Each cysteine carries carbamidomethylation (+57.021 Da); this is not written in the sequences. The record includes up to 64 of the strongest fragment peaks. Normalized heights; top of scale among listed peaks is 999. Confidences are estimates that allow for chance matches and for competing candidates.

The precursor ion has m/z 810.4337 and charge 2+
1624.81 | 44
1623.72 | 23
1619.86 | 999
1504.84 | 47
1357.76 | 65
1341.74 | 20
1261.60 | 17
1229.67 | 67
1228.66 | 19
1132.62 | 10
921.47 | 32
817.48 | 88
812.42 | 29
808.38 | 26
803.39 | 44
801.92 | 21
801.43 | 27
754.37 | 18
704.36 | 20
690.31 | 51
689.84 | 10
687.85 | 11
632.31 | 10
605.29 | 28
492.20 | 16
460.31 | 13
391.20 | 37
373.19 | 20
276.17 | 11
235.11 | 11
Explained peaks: 460.31 [y4], 817.48 [y7 +PPY], 1132.62 [y10 +SDL], 1229.67 [y11 +P], 1357.76 [y12 +K], 1504.84 [y13 +F], 391.20 [b3 +DFK], 690.31 [b6 +PSD], 803.39 [b7 +L], 1261.60 [b11], 687.85 [b12^2 +L], 235.11 [a2], 801.43 [precursor-H2O^2], 801.92 [precursor-NH3^2], 1619.86 [precursor]
Peptide call: DFKPSDLPPYTLVK
Assignment confidence: confident, 99%
Molecular formula: C77H118N16O22
Monoisotopic mass: 1618.8607 Da
Error: -4.8 ppm
Share of listed intensity explained: 82%
Bond coverage: 9 of 13
From protein: Tetratricopeptide TPR_2 repeat protein (Amuc_0544, B2UP12)
Protein positions: 805-818

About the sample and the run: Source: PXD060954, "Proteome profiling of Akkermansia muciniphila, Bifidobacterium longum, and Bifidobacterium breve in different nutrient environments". The analysed material came from Akkermansia muciniphila ATCC BAA-835. Conditions of this sample: strain: ATCC BAA-835; treatment: monoculture; medium: BHI base medium; material: cell pellet; time: 24 h. The proteins underwent trypsin digestion. Instrument = timsTOF Pro.